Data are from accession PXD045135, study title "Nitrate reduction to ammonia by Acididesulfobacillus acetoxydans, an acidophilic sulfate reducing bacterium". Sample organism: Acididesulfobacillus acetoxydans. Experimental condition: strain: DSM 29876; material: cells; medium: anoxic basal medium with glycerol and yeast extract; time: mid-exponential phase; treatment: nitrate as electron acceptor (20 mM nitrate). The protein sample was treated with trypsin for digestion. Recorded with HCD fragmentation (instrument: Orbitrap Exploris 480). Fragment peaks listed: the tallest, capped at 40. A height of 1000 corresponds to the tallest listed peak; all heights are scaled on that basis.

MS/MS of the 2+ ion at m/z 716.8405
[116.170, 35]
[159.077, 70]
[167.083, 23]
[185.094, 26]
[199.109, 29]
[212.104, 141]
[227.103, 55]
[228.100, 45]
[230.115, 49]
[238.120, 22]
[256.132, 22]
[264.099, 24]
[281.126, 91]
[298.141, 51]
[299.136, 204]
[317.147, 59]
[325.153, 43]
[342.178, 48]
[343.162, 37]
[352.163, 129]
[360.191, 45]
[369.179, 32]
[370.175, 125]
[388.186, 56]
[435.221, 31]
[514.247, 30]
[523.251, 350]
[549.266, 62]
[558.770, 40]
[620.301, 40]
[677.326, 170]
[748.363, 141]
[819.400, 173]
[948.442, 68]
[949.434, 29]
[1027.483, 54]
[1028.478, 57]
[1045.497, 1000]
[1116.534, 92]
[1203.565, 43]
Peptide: ASASAPEAAGANGSSGK [secure]
Modified residues: none
Explained intensity: 86%
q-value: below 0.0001
Source protein: Efflux transporter, RND family, MFP subunit (DEACI_0234, A0A8S0W1N3)
Position in protein: 625-641
Taxon: Acididesulfobacillus acetoxydans
Measured neutral mass: 1431.666 Da
Order not shown by the fragments: A1-S2, G13-K17
Fragment matches: 159.077 is b2, 199.109 is PE-CO internal, 212.104 is b3-H2O, 227.103 is PE internal, 230.115 is b3, 238.120 is SAP-H2O internal, 256.132 is SAP internal, 298.141 is APE internal, 299.136 is b4-H2O, 317.147 is b4, 360.191 is y4-H2O, 369.179 is APEA internal, 370.175 is b5-H2O, 388.186 is b5, 435.221 is y5, 514.247 is y12-H2O²⁺, 523.251 is y12²⁺, 549.266 is y6, 558.770 is y13²⁺, 620.301 is y7, 677.326 is y8, 748.363 is y9, 819.400 is y10, 948.442 is y11, 1027.483 is y12-H2O, 1028.478 is y12-NH3, 1045.497 is y12, 1116.534 is y13, 1203.565 is y14